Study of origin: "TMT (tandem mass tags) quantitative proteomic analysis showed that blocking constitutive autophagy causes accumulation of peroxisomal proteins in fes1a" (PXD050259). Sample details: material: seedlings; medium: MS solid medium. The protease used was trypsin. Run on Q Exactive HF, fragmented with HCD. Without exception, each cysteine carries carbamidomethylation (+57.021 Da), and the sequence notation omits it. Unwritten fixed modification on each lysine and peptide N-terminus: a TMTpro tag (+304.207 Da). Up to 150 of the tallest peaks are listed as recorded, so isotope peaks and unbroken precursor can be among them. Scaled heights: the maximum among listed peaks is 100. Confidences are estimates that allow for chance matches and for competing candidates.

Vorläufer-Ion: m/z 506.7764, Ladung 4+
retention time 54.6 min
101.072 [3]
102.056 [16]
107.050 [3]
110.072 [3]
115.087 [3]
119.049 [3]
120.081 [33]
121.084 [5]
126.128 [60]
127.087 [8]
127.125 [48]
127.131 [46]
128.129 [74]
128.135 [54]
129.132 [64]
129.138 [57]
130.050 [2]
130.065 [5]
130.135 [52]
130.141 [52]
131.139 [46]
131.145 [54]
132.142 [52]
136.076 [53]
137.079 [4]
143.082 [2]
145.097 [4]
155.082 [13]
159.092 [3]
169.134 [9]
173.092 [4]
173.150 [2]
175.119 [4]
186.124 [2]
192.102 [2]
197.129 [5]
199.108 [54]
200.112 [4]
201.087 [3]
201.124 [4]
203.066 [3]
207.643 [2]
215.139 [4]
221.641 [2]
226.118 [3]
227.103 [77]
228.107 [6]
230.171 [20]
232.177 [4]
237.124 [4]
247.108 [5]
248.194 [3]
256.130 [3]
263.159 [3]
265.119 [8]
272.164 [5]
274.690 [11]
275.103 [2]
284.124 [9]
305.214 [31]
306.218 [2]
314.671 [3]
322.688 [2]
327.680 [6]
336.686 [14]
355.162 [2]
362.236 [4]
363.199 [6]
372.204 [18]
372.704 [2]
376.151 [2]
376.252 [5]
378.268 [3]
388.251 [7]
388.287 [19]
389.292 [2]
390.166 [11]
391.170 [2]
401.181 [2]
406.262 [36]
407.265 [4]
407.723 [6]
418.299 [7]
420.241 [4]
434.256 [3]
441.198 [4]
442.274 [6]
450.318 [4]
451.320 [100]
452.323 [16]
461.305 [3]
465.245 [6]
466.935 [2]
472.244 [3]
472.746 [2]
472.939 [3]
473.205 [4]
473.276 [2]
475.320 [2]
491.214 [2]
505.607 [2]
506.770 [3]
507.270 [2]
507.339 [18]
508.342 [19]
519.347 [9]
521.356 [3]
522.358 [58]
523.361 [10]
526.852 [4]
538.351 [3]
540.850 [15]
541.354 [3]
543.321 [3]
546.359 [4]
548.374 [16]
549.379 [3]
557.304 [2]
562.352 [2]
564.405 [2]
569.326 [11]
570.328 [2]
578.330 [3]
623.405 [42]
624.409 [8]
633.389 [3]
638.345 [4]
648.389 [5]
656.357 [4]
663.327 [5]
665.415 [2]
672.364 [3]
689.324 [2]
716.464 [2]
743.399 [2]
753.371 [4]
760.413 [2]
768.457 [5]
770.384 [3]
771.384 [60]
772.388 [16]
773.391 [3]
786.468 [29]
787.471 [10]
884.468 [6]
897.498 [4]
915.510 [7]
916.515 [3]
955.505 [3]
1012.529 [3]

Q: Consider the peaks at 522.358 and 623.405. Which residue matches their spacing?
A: The two peaks differ by 101.047; this matches threonine (T), residue mass 101.048.

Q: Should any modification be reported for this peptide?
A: No, none.

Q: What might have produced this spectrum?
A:
- TYSDLAGPEYTAK: 99%

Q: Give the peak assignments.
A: 451.32 y1, 522.36 y2, 623.41 y3, 786.47 y4, 915.51 y5, 406.26 b1, 569.33 b2, 656.36 b3, 771.38 b4, 884.47 b5, 955.51 b6, 1012.53 b7, 768.46 y4-H2O, 897.50 y5-H2O, 638.35 b3-H2O, 753.37 b4-H2O, 378.27 a1, 127.09 int GP-CO, 145.10 int TA-CO, 155.08 int GP, 173.09 int TA, 199.11 int PE-CO, 203.07 int SD, 226.12 int AGP, 227.10 int PE, 237.12 int YT-CO, 247.11 int YT-H2O, 265.12 int YT, 284.12 int GPE, 355.16 int AGPE, 390.17 int PEY, 491.21 int PEYT, 102.06 imm E, 136.08 imm Y, 305.21 whole tag, 126.13 reporter, 127.13 reporter, 127.13 reporter, 128.13 reporter, 128.14 reporter, 129.13 reporter, 129.14 reporter, 130.14 reporter, 130.14 reporter, 131.14 reporter, 131.15 reporter, 132.14 reporter, 137.08 imm Y isotope, 200.11 int PE-CO isotope, 228.11 int PE isotope, 306.22 whole tag isotope, 391.17 int PEY isotope, 407.27 b1 isotope, 452.32 y1 isotope, 523.36 y2 isotope, 570.33 b2 isotope, 624.41 y3 isotope, 772.39 b4 isotope, 773.39 b4 2nd isotope, 787.47 y4 isotope, 916.52 y5 isotope

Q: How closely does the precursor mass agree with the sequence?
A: The calculated value is m/z 506.7763, and the resulting error is +0.3 ppm.